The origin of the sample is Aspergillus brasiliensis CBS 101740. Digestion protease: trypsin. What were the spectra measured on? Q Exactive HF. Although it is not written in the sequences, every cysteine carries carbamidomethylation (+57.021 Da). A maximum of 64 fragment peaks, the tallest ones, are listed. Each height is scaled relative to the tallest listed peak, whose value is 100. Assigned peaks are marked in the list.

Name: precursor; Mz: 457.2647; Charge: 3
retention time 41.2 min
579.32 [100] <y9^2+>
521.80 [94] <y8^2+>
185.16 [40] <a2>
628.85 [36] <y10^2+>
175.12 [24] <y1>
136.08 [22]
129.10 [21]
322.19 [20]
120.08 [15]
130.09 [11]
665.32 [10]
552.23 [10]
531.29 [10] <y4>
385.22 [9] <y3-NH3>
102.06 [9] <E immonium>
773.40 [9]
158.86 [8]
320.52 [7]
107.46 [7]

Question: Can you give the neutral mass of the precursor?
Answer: 1368.772 Da, from (m/z − 1.00728) × 3.

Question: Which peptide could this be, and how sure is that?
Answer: IVDLRLEEVQR
Assignment confidence: confident, 99%
Alternatives: nothing close